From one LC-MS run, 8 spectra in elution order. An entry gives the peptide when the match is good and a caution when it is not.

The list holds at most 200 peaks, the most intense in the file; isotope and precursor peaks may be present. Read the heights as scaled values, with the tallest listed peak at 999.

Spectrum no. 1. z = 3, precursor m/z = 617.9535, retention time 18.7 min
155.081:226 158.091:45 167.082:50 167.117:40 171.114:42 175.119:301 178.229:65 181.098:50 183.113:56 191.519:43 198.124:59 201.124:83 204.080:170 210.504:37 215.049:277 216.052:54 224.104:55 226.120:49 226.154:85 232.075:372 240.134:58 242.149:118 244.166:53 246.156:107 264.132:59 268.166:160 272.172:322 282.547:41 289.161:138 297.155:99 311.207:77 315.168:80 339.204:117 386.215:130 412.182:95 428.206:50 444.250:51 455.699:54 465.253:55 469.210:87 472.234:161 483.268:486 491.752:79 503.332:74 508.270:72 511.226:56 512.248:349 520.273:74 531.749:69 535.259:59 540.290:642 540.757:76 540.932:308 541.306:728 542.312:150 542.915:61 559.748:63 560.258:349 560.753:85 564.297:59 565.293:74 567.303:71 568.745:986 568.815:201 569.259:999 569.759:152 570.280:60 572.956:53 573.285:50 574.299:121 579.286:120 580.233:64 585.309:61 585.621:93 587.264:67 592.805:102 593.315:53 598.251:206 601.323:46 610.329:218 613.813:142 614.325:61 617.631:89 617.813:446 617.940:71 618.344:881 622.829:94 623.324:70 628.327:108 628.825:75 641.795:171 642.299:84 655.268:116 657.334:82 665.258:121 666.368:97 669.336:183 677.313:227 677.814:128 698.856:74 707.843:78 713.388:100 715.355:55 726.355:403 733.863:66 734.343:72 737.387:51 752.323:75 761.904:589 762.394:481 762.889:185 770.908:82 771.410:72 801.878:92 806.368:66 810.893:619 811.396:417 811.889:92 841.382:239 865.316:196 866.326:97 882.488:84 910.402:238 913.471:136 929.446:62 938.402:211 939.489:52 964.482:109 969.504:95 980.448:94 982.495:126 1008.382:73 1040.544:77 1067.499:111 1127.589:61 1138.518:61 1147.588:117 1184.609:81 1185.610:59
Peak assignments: 541.306 is y5 | 810.893 is y17²⁺ | 761.904 is y17-H3PO4²⁺ | 811.396 is y17²⁺ isotope | 232.075 is b2 | 540.932 is y17³⁺ | 175.119 is y1 | 677.313 is y14²⁺ | 610.329 is y6-H3PO4 | 641.795 is y13²⁺ | 204.080 is a2 | 268.166 is internal PGL | 542.312 is y5 isotope | 677.814 is y14²⁺ isotope | 242.149 is internal GLA | 339.204 is internal PGLA | 1067.499 is y10 | 628.327 is y14-H3PO4²⁺ | 592.805 is y13-H3PO4²⁺ | 713.388 is y16-H3PO4²⁺ | 969.504 is y10-H3PO4 | 980.448 is y9 | 801.878 is y17-H2O²⁺ | 882.488 is y9-H3PO4 | 642.299 is y13²⁺ isotope | 1184.609 is y13-H3PO4 | 1040.544 is y11-H3PO4 | 628.825 is y14-H3PO4²⁺ isotope | 733.863 is y15²⁺ | 1127.589 is y12-H3PO4 | 1138.518 is y11 | 570.280 is b6 | 1185.610 is y13-H3PO4 isotope | 564.297 is y12-H3PO4²⁺ | 444.250 is y4 | 158.091 is y1-NH3
Call: AC[Carbamidomethyl]PGLAGSASGSKS[Phospho]PPATR [highly likely, 95%]
Elemental formula: C72H123N24O29PS; Theoretical neutral mass: 1850.8346 Da; Share of listed intensity explained: 30%; Bonds covered: 10 of 18

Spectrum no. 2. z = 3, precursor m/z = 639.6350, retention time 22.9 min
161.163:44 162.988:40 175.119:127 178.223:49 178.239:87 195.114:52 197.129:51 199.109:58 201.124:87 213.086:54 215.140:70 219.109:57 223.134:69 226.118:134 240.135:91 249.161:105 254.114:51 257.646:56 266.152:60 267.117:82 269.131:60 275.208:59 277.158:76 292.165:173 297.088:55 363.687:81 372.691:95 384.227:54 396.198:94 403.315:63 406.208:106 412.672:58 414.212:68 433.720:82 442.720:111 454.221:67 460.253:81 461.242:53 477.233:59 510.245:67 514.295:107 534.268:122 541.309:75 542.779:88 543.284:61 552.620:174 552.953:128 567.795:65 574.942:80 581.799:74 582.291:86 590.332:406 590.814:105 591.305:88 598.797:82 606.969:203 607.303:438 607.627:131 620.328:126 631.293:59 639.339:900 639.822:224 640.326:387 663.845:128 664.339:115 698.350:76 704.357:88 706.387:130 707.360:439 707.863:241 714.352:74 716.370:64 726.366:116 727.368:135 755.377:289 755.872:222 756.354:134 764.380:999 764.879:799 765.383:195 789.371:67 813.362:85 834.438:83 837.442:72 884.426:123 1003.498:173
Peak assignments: 764.380 is y15-H3PO4²⁺ | 764.879 is y15-H3PO4²⁺ isotope | 707.360 is y14-H3PO4²⁺ | 607.303 is y12-H3PO4²⁺ | 707.863 is y14-H3PO4²⁺ isotope | 606.969 is precursor-H3PO4³⁺ | 765.383 is y15-H3PO4²⁺ 2nd isotope | 292.165 is b2 | 756.354 is y14²⁺ | 663.845 is y13-H3PO4²⁺ | 175.119 is y1 | 884.426 is y9-H3PO4 | 726.366 is y7-H3PO4 | 442.720 is y9-H3PO4²⁺ | 406.208 is b3 | 542.779 is y11-H3PO4²⁺ | 201.124 is internal SL | 813.362 is y15²⁺ | 363.687 is y7-H3PO4²⁺ | 223.134 is y4²⁺ | 414.212 is y8-H3PO4²⁺ | 543.284 is y11-H3PO4²⁺ isotope | 412.672 is y7²⁺ | 199.109 is internal TP | 257.646 is y5-H3PO4²⁺ | 213.086 is internal PD
Call: YKNSLETVGTPDS[Phospho]GRGR [highly likely, 85%]; else YKNSLETVGT[Phospho]PDSGRGR [less likely, 10%]
Same sequence; the site is what is uncertain.
Elemental formula: C76H126N25O31P; Theoretical neutral mass: 1915.8789 Da; Share of listed intensity explained: 42%; Bonds covered: 5 of 16

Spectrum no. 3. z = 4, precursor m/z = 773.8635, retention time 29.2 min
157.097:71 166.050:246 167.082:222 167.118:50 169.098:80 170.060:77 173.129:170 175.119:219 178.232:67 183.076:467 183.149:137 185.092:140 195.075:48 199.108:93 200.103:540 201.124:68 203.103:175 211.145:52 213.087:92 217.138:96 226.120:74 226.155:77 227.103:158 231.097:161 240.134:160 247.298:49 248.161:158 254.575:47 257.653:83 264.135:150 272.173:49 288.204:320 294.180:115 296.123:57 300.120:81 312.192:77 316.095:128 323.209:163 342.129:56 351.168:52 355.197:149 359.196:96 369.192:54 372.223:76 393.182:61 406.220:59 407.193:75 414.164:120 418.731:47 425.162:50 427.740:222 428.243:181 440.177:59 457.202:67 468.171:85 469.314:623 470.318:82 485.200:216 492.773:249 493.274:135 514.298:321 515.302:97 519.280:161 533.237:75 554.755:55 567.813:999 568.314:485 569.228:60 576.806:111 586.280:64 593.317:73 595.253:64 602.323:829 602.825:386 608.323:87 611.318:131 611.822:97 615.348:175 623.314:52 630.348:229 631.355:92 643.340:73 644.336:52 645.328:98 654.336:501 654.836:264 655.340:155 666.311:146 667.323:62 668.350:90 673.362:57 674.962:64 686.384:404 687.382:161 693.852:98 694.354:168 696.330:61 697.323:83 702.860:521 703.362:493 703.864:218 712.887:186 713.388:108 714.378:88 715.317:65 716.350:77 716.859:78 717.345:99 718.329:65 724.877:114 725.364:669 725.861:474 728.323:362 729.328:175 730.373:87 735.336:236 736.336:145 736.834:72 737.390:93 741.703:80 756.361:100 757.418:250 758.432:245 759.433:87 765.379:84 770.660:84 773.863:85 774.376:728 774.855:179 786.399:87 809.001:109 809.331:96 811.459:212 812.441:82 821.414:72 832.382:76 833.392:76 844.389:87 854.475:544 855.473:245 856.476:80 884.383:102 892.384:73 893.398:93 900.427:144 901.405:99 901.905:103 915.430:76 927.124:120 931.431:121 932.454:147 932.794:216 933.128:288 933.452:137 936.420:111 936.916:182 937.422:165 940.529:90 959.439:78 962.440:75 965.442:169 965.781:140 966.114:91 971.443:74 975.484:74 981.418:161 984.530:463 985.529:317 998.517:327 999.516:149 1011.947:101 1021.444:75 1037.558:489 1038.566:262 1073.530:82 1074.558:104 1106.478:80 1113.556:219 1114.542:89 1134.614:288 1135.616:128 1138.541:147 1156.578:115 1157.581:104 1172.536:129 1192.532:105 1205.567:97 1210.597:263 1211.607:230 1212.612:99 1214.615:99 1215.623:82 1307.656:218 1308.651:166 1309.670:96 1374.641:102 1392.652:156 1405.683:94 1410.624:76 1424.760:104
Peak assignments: 854.475 is y8 | 200.103 is b2 | 702.860 is y14²⁺ | 654.336 is y13²⁺ | 703.362 is y14²⁺ isotope | 183.076 is b2-NH3 | 686.384 is y6 | 514.298 is y4 | 288.204 is y2 | 654.836 is y13²⁺ isotope | 1210.597 is y12 | 757.418 is y7 | 855.473 is y8 isotope | 1211.607 is y12 isotope | 427.740 is y8²⁺ | 1113.556 is y11 | 175.119 is y1 | 703.864 is y14²⁺ 2nd isotope | 1307.656 is y13 | 485.200 is internal PSDNA | 428.243 is y8²⁺ isotope | 615.348 is y5 | 694.354 is y14-NH3²⁺ | 1308.651 is y13 isotope | 687.382 is y6 isotope | 240.134 is internal PAA | 655.340 is y13²⁺ 2nd isotope | 355.197 is internal PEK | 414.164 is internal PSDN | 1192.532 is b12-NH3 | 884.383 is b17-H2O²⁺ | 1212.612 is y12 2nd isotope | 693.852 is y14-H2O²⁺ | 645.328 is y13-H2O²⁺ | 515.302 is y4 isotope | 893.398 is b17²⁺ | 773.863 is precursor⁴⁺ | 257.653 is y4²⁺ | 300.120 is internal PSD | 856.476 is y8 2nd isotope | 407.193 is internal PPPD | 892.384 is b9-H2O | 595.253 is b6-H2O | 418.731 is y8-H2O²⁺
Call: AQPSDNAPEKGNKS[Phospho]PSPPPDGSPAATPEIR [about even, 55%]; else AQPSDNAPEKGNKSPS[Phospho]PPPDGSPAATPEIR [less likely, 25%]; else AQPS[Phospho]DNAPEKGNKSPSPPPDGSPAATPEIR [less likely, 10%]
Same sequence; the site is what is uncertain.

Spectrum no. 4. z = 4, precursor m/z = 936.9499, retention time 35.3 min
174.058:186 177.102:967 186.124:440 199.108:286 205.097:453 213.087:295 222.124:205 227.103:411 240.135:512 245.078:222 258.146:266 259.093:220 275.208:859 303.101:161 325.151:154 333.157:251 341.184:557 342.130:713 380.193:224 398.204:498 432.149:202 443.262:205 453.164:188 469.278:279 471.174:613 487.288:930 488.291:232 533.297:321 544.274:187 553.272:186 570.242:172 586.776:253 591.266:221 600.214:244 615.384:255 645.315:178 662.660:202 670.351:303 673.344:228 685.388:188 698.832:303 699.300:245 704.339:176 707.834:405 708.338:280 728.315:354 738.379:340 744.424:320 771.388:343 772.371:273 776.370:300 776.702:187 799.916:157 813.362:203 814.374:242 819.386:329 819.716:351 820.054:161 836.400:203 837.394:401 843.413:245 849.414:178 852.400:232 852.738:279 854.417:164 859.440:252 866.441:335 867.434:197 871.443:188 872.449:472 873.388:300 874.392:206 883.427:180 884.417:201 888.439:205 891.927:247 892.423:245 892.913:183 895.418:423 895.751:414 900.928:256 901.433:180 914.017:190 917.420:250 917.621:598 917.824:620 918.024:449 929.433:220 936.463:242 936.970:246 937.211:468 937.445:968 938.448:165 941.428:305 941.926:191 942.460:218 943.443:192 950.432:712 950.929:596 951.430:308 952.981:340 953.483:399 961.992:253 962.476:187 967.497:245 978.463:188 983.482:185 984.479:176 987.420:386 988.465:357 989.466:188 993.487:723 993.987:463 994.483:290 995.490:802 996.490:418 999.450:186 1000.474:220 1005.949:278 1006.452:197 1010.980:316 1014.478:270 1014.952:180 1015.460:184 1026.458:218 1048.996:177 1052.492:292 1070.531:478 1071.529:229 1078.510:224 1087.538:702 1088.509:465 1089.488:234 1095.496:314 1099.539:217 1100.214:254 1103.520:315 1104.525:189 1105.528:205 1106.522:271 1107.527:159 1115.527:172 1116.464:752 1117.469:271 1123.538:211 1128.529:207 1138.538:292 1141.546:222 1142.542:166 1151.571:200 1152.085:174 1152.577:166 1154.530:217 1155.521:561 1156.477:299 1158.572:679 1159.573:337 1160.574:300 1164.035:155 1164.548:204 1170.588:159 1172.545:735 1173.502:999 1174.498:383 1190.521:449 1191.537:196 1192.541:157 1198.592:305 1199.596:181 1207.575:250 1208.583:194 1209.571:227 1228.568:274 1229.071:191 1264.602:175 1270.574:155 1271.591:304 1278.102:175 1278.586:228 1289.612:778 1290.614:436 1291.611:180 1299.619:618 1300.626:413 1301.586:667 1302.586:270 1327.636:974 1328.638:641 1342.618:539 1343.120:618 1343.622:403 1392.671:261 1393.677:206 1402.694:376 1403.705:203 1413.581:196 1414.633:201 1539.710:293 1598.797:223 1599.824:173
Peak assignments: 1327.636 is b12 | 177.102 is a2 | 1289.612 is y11 | 342.130 is internal EPD | 1087.538 is y9 | 1158.572 is y10 | 1328.638 is b12 isotope | 398.204 is internal PTAQ | 1070.531 is b10 | 872.449 is y7 | 205.097 is b2 | 1290.614 is y11 isotope | 1402.694 is y12 | 819.716 is b23³⁺ isotope | 771.388 is y6 | 1159.573 is y10 isotope | 819.386 is b23³⁺ | 533.297 is y4 | 1010.980 is y18²⁺ | 1103.520 is y20²⁺ | 1198.592 is b11 | 1271.591 is y11-H2O | 670.351 is y5 | 1160.574 is y10 2nd isotope | 1539.710 is b14 | 1228.568 is b23²⁺ | 258.146 is y2-H2O | 961.992 is y18-H3PO4²⁺ | 333.157 is b3 | 1071.529 is b10 isotope | 673.344 is b6 | 1209.571 is y22²⁺ | 1598.797 is y14 | 1141.546 is y10-NH3 | 942.460 is b9 | 1403.705 is y12 isotope | 1229.071 is b23²⁺ isotope | 871.443 is b8 | 544.274 is y9²⁺ | 983.482 is y8-NH3 | 1199.596 is b11 isotope | 883.427 is y15²⁺ | 1291.611 is y11 2nd isotope | 645.315 is y11²⁺ | 984.479 is y8-NH3 isotope | 704.339 is b13-NH3²⁺ | 1142.542 is y10-NH3 isotope | 854.417 is b8-NH3 | 820.054 is b23³⁺ 2nd isotope | 799.916 is y14²⁺
Call: GFQPSRPTAQQEPDGKPASS[Phospho]PVIMASQTTHKEEK [more likely than not, 65%]; else GFQPSRPTAQQEPDGKPAS[Phospho]SPVIMASQTTHKEEK [less likely, 35%]
Same sequence; the site is what is uncertain.

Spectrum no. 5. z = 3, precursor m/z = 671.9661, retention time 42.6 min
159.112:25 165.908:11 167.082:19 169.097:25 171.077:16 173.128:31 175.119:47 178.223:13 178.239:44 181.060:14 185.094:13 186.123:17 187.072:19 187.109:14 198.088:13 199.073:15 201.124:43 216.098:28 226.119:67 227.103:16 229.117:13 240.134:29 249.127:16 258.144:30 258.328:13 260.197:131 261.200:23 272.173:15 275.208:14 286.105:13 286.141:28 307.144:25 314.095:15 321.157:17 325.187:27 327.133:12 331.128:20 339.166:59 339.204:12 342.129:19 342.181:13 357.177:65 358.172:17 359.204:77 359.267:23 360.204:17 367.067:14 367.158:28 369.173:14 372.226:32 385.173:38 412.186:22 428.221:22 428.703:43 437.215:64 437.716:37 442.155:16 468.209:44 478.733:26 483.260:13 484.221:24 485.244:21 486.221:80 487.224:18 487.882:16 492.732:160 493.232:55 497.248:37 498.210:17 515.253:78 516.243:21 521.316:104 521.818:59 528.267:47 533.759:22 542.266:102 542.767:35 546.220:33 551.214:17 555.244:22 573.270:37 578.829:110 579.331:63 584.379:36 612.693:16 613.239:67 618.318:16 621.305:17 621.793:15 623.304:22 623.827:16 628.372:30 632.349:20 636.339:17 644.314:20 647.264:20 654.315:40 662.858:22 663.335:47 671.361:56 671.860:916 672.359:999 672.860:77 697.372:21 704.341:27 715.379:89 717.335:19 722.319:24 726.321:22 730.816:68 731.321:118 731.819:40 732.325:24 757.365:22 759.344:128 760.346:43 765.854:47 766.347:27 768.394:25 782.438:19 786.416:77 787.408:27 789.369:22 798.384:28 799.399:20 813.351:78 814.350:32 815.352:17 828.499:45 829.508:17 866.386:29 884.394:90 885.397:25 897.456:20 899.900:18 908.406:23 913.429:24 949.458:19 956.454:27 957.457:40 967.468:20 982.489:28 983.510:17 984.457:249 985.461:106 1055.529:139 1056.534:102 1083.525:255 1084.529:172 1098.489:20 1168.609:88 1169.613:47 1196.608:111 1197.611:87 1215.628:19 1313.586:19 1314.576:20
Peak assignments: 884.394 is y8 | 715.379 is y7-H3PO4 | 486.221 is b5 | 813.351 is y7 | 515.253 is y5-H3PO4 | 359.204 is y3 | 786.416 is y8-H3PO4 | 613.239 is y5 | 357.177 is a4 | 175.119 is y1 | 468.209 is b5-H2O | 385.173 is b4 | 814.350 is y7 isotope | 258.144 is internal VAS | 240.134 is internal VAS-H2O | 866.386 is y8-H2O | 367.158 is b4-H2O | 286.141 is internal DVA | 885.397 is y8 isotope | 908.406 is y17²⁺ | 726.321 is y6 | 555.244 is b6-H2O | 428.221 is y4-H3PO4 | 1098.489 is y10 | 331.128 is internal SQD | 1313.586 is y12 | 899.900 is y17-NH3²⁺ | 487.224 is b5 isotope | 815.352 is y7 2nd isotope | 360.204 is y3 isotope | 171.077 is a2 | 199.073 is b2 | 181.060 is b2-H2O | 342.181 is y3-NH3 | 286.105 is b3
Call: [Gln->pyro-Glu]-QSSVTSQSQDVASLSS[Phospho]PSR [highly likely, 90%]; else [Gln->pyro-Glu]-QSSVTSQSQDVASLS[Phospho]SPSR [less likely, 10%]
Same sequence; the site is what is uncertain.
Elemental formula: C77H129N24O37P; Theoretical neutral mass: 2012.8688 Da; Share of listed intensity explained: 16%; Bonds covered: 12 of 18
Likely co-fragmented peptide: ADDGRPFPQVIK, 2+, precursor 671.86. Ions: 187.072 is b2 | 260.197 is y2 | 359.267 is y3 | 584.379 is y5 | 759.344 is b7 | 828.499 is y7 | 984.457 is b9 | 1083.525 is b10 | 1196.608 is b11

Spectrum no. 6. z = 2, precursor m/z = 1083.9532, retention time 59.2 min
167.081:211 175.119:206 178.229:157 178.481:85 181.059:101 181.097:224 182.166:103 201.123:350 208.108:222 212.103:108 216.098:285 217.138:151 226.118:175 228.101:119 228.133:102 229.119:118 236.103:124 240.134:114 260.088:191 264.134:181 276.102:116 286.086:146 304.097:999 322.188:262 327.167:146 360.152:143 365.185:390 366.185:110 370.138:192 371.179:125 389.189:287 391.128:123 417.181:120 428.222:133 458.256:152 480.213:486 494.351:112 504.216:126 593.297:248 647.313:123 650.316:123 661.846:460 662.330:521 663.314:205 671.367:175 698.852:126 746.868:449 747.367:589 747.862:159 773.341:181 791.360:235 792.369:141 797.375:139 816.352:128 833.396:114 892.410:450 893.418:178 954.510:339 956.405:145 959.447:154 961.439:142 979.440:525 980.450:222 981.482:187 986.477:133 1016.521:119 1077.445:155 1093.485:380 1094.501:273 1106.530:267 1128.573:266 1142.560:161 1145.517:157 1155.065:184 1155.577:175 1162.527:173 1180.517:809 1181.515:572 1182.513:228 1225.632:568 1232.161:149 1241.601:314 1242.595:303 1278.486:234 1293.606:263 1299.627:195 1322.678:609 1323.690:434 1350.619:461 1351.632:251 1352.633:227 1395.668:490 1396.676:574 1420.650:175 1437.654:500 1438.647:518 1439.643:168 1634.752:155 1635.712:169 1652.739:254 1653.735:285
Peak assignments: 304.097 is b3 | 1180.517 is y11-H3PO4 | 1181.515 is y11-H3PO4 isotope | 979.440 is y9-H3PO4 | 1438.647 is y14-H3PO4 isotope | 1437.654 is y14-H3PO4 | 480.213 is y4 | 1350.619 is y13-H3PO4 | 892.410 is y8-H3PO4 | 365.185 is y3 | 1093.485 is y10-H3PO4 | 389.189 is a4 | 1653.735 is y16-H3PO4 isotope | 1293.606 is y12-H3PO4 | 1652.739 is y16-H3PO4 | 1351.632 is y13-H3PO4 isotope | 593.297 is y5 | 791.360 is y7-H3PO4 | 1278.486 is y11 | 1182.513 is y11-H3PO4 2nd isotope | 1352.633 is y13-H3PO4 2nd isotope | 980.450 is y9-H3PO4 isotope | 893.418 is y8-H3PO4 isotope | 1439.643 is y14-H3PO4 2nd isotope | 286.086 is b3-H2O | 360.152 is internal SQSG | 792.369 is y7-H3PO4 isotope | 504.216 is b5 | 417.181 is b4 | 276.102 is a3 | 366.185 is y3 isotope
Call: GDMISQSGLSNSTES[Phospho]LDSMK [highly likely, 95%]
Elemental formula: C82H140N23O39PS2; Theoretical neutral mass: 2165.8858 Da; Share of listed intensity explained: 40%; Bonds covered: 7 of 19

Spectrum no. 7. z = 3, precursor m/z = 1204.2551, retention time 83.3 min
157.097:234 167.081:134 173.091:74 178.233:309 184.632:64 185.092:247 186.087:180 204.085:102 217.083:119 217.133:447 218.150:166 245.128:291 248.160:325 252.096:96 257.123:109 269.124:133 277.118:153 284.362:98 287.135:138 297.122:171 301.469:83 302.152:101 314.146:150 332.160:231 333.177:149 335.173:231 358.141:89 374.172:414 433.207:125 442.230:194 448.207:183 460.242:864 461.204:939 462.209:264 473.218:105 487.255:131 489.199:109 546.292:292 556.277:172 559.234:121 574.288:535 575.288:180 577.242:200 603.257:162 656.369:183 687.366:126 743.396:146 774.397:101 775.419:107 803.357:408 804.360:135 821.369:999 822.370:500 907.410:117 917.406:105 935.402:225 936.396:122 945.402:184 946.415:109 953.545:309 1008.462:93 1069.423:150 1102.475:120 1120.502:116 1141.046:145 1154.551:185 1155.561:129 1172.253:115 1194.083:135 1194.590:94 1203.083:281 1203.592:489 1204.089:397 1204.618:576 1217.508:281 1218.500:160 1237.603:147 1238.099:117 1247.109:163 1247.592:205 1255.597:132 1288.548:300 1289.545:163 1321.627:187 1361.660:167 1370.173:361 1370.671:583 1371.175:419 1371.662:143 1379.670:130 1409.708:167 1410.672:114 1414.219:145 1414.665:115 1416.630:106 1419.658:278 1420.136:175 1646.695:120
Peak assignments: 461.204 is b4 | 460.242 is y4 | 1370.671 is b26²⁺ isotope | 574.288 is b5 | 1371.175 is b26²⁺ 2nd isotope | 374.172 is internal PFE | 1370.173 is b26²⁺ | 248.160 is y2 | 546.292 is a5 | 462.209 is b4 isotope | 185.092 is b2 | 157.097 is a2 | 332.160 is b3 | 442.230 is y4-H2O | 1321.627 is y26-H3PO4²⁺ | 1154.551 is y11 | 656.369 is y6 | 575.288 is b5 isotope | 556.277 is b5-H2O | 1361.660 is b26-NH3²⁺ | 1409.708 is y14 | 314.146 is b3-H2O | 1237.603 is y24-H3PO4²⁺ | 743.396 is y7 | 1141.046 is b21-H2O²⁺ | 1194.083 is y23-H3PO4²⁺ | 167.081 is b2-H2O | 487.255 is internal PFEI | 1155.561 is y11 isotope | 687.366 is b6 | 433.207 is a4 | 1238.099 is y24-H3PO4²⁺ isotope | 1410.672 is y27-NH3²⁺ | 774.397 is b7 | 1194.590 is y23-H3PO4²⁺ isotope | 358.141 is internal PEM | 173.091 is y3-H2O²⁺
Call: SPFEIISPPASPPEMT[Phospho]GQRVPSAPGQESPVPDTK [about even, 40%]; else SPFEIISPPAS[Phospho]PPEMTGQRVPSAPGQESPVPDTK [less likely, 30%]; else SPFEIISPPASPPEMTGQRVPS[Phospho]APGQESPVPDTK [less likely, 20%]
Same sequence; the site is what is uncertain.

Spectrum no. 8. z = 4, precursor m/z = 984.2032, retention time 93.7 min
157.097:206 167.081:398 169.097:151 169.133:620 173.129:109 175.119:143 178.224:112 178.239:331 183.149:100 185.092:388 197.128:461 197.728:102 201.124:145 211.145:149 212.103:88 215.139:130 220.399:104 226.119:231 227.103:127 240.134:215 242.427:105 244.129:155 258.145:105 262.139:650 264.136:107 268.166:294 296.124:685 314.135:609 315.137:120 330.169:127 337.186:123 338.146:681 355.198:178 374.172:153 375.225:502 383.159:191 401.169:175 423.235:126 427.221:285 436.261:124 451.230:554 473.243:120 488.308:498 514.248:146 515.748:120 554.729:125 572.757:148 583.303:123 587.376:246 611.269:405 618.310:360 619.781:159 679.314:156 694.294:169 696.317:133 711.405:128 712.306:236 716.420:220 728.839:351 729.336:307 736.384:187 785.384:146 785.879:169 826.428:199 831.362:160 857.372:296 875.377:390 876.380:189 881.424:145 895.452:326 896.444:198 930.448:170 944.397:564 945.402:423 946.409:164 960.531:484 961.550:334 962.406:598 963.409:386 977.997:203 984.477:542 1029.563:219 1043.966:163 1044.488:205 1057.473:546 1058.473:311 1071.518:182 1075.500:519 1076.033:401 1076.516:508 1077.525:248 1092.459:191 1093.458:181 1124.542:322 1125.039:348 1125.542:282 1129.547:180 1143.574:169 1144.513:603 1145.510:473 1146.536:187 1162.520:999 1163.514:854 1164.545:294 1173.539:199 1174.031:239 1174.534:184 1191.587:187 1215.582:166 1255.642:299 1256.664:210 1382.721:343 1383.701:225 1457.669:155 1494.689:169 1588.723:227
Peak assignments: 1162.520 is b10 | 1163.514 is b10 isotope | 296.124 is internal PSE-H2O | 338.146 is b3 | 262.139 is y2 | 169.133 is internal PV-CO | 314.135 is internal PSE | 1144.513 is b10-H2O | 962.406 is b8 | 944.397 is b8-H2O | 451.230 is b4 | 1057.473 is b9-H2O | 1075.500 is b9 | 375.225 is y3 | 488.308 is y4 | 960.531 is y8 | 1145.510 is b10-H2O isotope | 197.128 is internal PV | 945.402 is b8-H2O isotope | 611.269 is b5 | 167.081 is internal SP-H2O | 875.377 is b7 | 185.092 is internal SP | 963.409 is b8 isotope | 1125.039 is y20-H3PO4²⁺ isotope | 1124.542 is y20-H3PO4²⁺ | 1058.473 is b9-H2O isotope | 857.372 is b7-H2O | 268.166 is internal PVA | 427.221 is internal PSEL | 1125.542 is y20-H3PO4²⁺ 2nd isotope | 587.376 is y5 | 1174.031 is y20²⁺ isotope | 712.306 is b6 | 226.119 is b4²⁺ | 1588.723 is b14 | 716.420 is y6 | 1029.563 is y9-H3PO4 | 240.134 is internal EK-H2O | 157.097 is internal SP-CO | 1173.539 is y20²⁺ | 876.380 is b7 isotope | 1174.534 is y20²⁺ 2nd isotope | 355.198 is internal PVAS | 401.169 is internal SPSE | 694.294 is b6-H2O | 946.409 is b8-H2O 2nd isotope | 244.129 is y2-H2O | 374.172 is internal PFE | 211.145 is internal LP | 572.757 is b10-H2O²⁺ | 201.124 is internal SL | 227.103 is internal PE | 330.169 is internal SEL | 423.235 is a4 | 473.243 is internal PFEV | 315.137 is internal PSE isotope | 173.129 is internal SL-CO | 258.145 is internal EK | 183.149 is internal LP-CO
Call: AEHIC[Carbamidomethyl]TYSLSPSELPVASVEKDS[Phospho]PES[Phospho]PFEVIIDK [more likely than not, 65%]; else AEHIC[Carbamidomethyl]TYSLSPSELPVAS[Phospho]VEKDSPES[Phospho]PFEVIIDK [less likely, 30%]
Same sequence; the site is what is uncertain.

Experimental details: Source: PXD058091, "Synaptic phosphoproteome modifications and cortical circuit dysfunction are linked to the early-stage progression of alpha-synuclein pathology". Taxonomy: Mus musculus. Experimental condition: strain: C57; material: sensorimotor cortex homogenate; treatment: monomeric alpha-synuclein (control); time: 3 months post-injection; extract: phosphopeptide enrichment (PolyMAC). Proteolysis: trypsin. Note that the data were acquired on Orbitrap Fusion Lumos with HCD fragmentation.